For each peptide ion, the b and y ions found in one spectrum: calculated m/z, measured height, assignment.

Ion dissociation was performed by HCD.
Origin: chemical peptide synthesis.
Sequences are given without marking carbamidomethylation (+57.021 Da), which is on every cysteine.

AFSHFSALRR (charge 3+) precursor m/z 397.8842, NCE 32
• 175.119	35 [y1]
• 219.113	10 [b2]
• 222.656	3 [y3^2]
• 301.690	8 [y5^2]
• 306.145	1 [b3]
• 331.220	1 [y2]
• 375.224	46 [y6^2]
• 443.754	35 [y7^2]
• 487.270	100 [y8^2]
• 515.341	3 [y4]
• 560.804	18 [y9^2]
• 602.373	9 [y5]
• 749.442	9 [y6]

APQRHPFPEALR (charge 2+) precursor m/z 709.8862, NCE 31
• 169.097	8 [b2]
• 175.119	100 [y1]
• 288.203	6 [y2]
• 359.240	63 [y3]
• 417.722	7 [b7^2]
• 453.257	74 [b4]
• 483.761	4 [y8^2]
• 530.770	22 [b9^2]
• 561.812	20 [y9^2]
• 566.288	24 [b10^2]
• 585.336	20 [y5]
• 590.316	38 [b5]
• 622.830	12 [b11^2]
• 625.841	13 [y10^2]
• 674.368	13 [y11^2]
• 687.369	11 [b6]
• 732.404	7 [y6]
• 829.457	97 [y7]
• 834.437	32 [b7]
• 966.516	82 [y8]
• 1060.532	40 [b9]
• 1131.569	5 [b10]
• 1244.653	33 [b11]

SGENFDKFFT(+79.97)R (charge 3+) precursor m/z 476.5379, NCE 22
• 145.061	82 [b2]
• 175.119	9 [y1]
• 274.103	26 [b3]
• 388.146	7 [b4]
• 389.686	6 [y5^2]
• 447.199	15 [y6^2]
• 503.201	11 [y3]
• 520.734	25 [y7^2]
• 577.755	58 [y8^2]
• 642.276	64 [y9^2]
• 650.270	20 [y4]
• 670.787	100 [y10^2]
• 778.337	8 [b7]

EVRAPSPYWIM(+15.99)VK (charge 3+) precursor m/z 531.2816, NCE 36
• 147.113	22 [y1]
• 246.181	13 [y2]
• 277.158	6 [b5^2]
• 346.694	4 [y5^2]
• 369.201	7 [b7^2]
• 385.219	17 [b3]
• 393.217	46 [y3]
• 456.257	22 [b4]
• 476.752	7 [y7^2]
• 506.301	49 [y4]
• 553.309	3 [b5]
• 604.313	21 [y10^2]
• 640.341	100 [b6]
• 692.380	60 [y5]
• 855.443	25 [y6]
• 900.457	21 [b8]
• 952.496	4 [y7]

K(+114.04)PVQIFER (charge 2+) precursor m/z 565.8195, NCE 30
• 175.119	18 [y1]
• 304.162	5 [y2]
• 340.198	16 [b2]
• 439.266	23 [b3]
• 444.751	19 [y7^2]
• 451.230	16 [y3]
• 564.314	19 [y4]
• 567.325	9 [b4]
• 680.409	7 [b5]
• 692.373	34 [y5]
• 791.441	42 [y6]
• 827.477	3 [b6]
• 888.494	100 [y7]
• 956.520	6 [b7]

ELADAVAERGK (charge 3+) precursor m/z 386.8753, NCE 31
• 147.113	4 [y1]
• 204.134	2 [y2]
• 243.134	2 [b2]
• 280.661	12 [y5^2]
• 330.195	24 [y6^2]
• 360.235	7 [y3]
• 365.714	30 [y7^2]
• 423.227	28 [y8^2]
• 458.746	26 [y9^2]
• 489.278	18 [y4]
• 560.315	100 [y5]
• 659.383	24 [y6]
• 730.421	11 [y7]
• 845.448	4 [y8]

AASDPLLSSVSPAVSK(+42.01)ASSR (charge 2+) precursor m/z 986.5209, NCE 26
• 143.081	3 [b2]
• 175.119	1 [y1]
• 345.140	7 [b4]
• 349.183	5 [y3]
• 420.220	6 [y4]
• 442.193	7 [b5]
• 555.277	20 [b6]
• 590.326	4 [y5]
• 668.361	43 [b7]
• 677.358	19 [y6]
• 755.393	17 [b8]
• 776.426	4 [y7]
• 814.454	39 [y16^2]
• 842.425	7 [b9]
• 847.463	3 [y8]
• 941.494	8 [b10]
• 944.516	69 [y9]
• 1028.526	9 [b11]
• 1031.548	100 [y10]
• 1130.616	27 [y11]
• 1217.648	46 [y12]
• 1295.684	2 [b14]
• 1304.680	95 [y13]
• 1417.765	23 [y14]
• 1530.849	5 [y15]
• 1627.901	6 [y16]

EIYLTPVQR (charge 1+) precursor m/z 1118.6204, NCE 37
• 175.119	91 [y1]
• 243.134	100 [b2]
• 303.178	19 [y2]
• 406.197	83 [b3]
• 499.299	67 [y4]
• 519.281	13 [b4]
• 600.346	16 [y5]
• 620.329	16 [b5]
• 876.494	12 [y7]
• 989.578	19 [y8]

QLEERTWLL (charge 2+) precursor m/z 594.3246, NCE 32
• 132.102	27 [y1]
• 242.150	9 [b2]
• 245.186	20 [y2]
• 371.193	3 [b3]
• 472.235	3 [b7^2]
• 528.777	13 [b8^2]
• 656.336	3 [b5]
• 688.414	10 [y5]
• 757.384	11 [b6]
• 817.457	26 [y6]
• 943.463	21 [b7]
• 946.499	100 [y7]
• 1056.547	6 [b8]
• 1059.583	17 [y8]

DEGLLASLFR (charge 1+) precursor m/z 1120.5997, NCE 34
• 175.119	35 [y1]
• 302.098	16 [b3]
• 322.187	3 [y2]
• 415.182	13 [b4]
• 435.271	4 [y3]
• 522.303	4 [y4]
• 528.266	5 [b5]
• 593.341	4 [y5]
• 599.304	5 [b6]
• 686.336	6 [b7]
• 706.425	2 [y6]
• 799.420	2 [b8]
• 876.530	30 [y8]
• 1005.573	100 [y9]

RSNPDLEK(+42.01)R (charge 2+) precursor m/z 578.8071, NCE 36
• 175.119	52 [y1]
• 244.140	8 [b2]
• 285.635	2 [b5^2]
• 345.224	100 [y2]
• 358.183	22 [b3]
• 400.219	8 [y6^2]
• 455.236	5 [b4]
• 457.241	4 [y7^2]
• 474.267	6 [y3]
• 587.351	95 [y4]
• 683.347	19 [b6]
• 702.378	7 [y5]
• 799.431	38 [y6]
• 812.390	87 [b7]
• 913.474	14 [y7]
• 982.495	18 [b8]
• 1000.506	35 [y8]

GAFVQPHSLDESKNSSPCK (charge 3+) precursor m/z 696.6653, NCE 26
• 129.066	2 [b2]
• 147.113	3 [y1]
• 276.134	23 [b3]
• 375.203	18 [b4]
• 404.196	7 [y3]
• 454.219	6 [y8^2]
• 491.228	2 [y4]
• 503.261	5 [b5]
• 518.740	3 [y9^2]
• 578.260	1 [y5]
• 676.312	5 [y12^2]
• 692.303	6 [y6]
• 737.373	1 [b7]
• 744.841	16 [y13^2]
• 793.367	100 [y14^2]
• 820.398	1 [y7]
• 842.900	2 [b16^2]
• 857.397	19 [y15^2]
• 906.931	26 [y16^2]
• 907.430	17 [y8]
• 971.442	2 [b18^2]
• 980.465	13 [y17^2]
• 1036.473	2 [y9]
• 1052.516	1 [b10]
• 1181.559	2 [b11]
• 1264.584	1 [y11]
• 1351.616	4 [y12]

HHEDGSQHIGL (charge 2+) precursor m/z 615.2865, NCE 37
• 189.123	6 [y2]
• 275.125	38 [b2]
• 332.128	5 [b6^2]
• 396.157	24 [b7^2]
• 439.266	9 [y4]
• 464.686	27 [b8^2]
• 519.195	7 [b4]
• 546.757	8 [y10^2]
• 663.248	10 [b6]
• 791.307	100 [b7]
• 826.405	7 [y8]
• 928.366	14 [b8]
• 955.448	7 [y9]
• 1092.507	6 [y10]